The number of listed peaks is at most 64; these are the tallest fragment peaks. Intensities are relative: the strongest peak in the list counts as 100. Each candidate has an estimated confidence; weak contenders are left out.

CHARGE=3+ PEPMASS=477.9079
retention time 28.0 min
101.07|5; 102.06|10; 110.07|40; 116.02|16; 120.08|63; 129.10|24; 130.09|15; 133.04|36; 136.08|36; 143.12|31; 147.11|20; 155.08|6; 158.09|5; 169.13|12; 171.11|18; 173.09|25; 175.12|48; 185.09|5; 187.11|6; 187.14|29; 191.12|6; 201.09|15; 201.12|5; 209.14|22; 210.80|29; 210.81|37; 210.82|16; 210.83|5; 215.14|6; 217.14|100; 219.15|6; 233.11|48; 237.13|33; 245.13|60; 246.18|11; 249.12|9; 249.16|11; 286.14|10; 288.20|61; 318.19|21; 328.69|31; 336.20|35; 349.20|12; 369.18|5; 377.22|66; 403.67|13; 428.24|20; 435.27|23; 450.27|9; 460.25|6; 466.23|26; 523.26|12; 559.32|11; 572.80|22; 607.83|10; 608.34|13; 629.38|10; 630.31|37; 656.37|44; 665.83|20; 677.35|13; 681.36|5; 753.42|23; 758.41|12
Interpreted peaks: 147.11 = y1, 246.18 = y2, 450.27 = y4, 608.34 = y6, 237.13 = b2, 336.20 = b3, 435.27 = b4, 129.10 = y1-H2O, 130.09 = y1-NH3, 318.19 = b3-H2O, 209.14 = a2, 110.07 = imm. H, 120.08 = imm. F, 133.04 = imm. C(cam)
Best candidate: HVVVC[+57.0215]DNGTGFVK, 99%
Modifications: carbamidomethylation on C5
Calculated mass: 1430.6976 Da
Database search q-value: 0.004
Residues whose order the peaks leave open: H1-V2, C5-N7, G8-T9, G10-F11

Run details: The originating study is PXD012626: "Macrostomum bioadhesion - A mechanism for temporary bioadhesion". Sampled organism(s): Macrostomum lignano. Experimental condition: strain: DV1; material: tail tissue; extract: deglycosylated. The sample was digested using trypsin. Mass spectrometer Q Exactive, fragmentation HCD.